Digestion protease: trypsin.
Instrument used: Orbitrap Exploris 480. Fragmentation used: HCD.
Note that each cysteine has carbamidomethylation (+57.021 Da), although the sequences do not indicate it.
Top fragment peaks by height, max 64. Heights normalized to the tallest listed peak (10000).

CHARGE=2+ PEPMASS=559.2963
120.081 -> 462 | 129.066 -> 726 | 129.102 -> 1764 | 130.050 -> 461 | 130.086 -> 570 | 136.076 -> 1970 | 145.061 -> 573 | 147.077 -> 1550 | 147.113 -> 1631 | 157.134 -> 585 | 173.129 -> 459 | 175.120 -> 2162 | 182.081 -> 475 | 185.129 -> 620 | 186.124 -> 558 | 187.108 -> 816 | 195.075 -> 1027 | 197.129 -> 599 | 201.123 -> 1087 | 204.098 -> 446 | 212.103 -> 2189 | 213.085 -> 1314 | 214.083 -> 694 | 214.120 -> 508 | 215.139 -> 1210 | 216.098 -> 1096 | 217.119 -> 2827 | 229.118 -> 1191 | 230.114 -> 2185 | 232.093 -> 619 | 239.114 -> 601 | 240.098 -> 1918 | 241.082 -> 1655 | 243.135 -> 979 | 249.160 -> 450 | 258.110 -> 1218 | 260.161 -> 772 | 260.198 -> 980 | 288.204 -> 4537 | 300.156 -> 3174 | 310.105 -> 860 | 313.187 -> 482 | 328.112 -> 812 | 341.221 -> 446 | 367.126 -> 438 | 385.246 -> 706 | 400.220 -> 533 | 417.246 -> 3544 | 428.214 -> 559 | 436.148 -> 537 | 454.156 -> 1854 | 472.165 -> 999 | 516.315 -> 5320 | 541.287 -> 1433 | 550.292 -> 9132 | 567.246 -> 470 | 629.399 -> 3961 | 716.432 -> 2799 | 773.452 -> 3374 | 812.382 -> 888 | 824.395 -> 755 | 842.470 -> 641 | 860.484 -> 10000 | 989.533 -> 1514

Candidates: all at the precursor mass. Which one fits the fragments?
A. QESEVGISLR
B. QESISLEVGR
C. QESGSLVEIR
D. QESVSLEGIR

C, sequence QESGSLVEIR.

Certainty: firm, 99%
Matched peaks:
860.484: y8
550.292: p-H2O++
516.315: y4
288.204: y2
629.399: y5
417.246: y3
773.452: y7
716.432: y6
230.114: a2
175.120: y1
240.098: b2-H2O
241.082: b2-NH3
989.533: y9
258.110: b2
215.139: int. EI-CO
229.118: int. VE
201.123: int. SL
472.165: b5-NH3
243.135: int. EI
812.382: b8-H2O
328.112: b3-NH3
214.083: int. SGS-H2O
842.470: y8-H2O
232.093: int. SGS
145.061: int. SG
400.220: y3-NH3
173.129: int. SL-CO